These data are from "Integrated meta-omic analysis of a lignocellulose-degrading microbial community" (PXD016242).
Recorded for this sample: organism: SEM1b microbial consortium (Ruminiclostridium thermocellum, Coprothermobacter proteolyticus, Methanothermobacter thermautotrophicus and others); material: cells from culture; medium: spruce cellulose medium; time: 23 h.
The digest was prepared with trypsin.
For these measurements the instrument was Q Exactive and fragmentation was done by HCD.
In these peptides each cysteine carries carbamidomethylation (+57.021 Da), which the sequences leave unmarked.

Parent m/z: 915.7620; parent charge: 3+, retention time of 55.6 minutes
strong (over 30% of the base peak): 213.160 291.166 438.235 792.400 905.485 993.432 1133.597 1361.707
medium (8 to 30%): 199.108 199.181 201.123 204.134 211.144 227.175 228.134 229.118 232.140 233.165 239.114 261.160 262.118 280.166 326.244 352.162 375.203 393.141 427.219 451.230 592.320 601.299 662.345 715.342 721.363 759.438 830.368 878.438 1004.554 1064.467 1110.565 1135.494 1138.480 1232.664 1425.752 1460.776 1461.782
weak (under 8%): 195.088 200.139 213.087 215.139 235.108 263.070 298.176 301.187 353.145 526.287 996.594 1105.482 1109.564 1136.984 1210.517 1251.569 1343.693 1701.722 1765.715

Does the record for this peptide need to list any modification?
Yes. On the peptide: oxidation on M14.

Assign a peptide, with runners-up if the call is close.
VILFNLSGHGYFDM[+15.9949]AAYDNYFSGK
Assignment confidence: confident, 99%

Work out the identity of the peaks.
204.134	y2+ +GK
291.166	y3+ +S
438.235	y4+ +F
601.299	y5+ +Y
715.342	y6+ +N
830.368	y7+ +D
993.432	y8+ +Y
1064.467	y9+ +A
1136.984	y20++
1210.517	y21++ +F
213.160	b2+ +VI
326.244	b3+ +L
592.320	b11-H2O++
375.203	int LFN
393.141	int YDN

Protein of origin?
Tryptophan synthase beta chain (trpB, A3DER4, Acetivibrio thermocellus), residues 409 to 432.

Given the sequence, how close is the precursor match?
The expected m/z is 915.7600, making the error +2.2 ppm.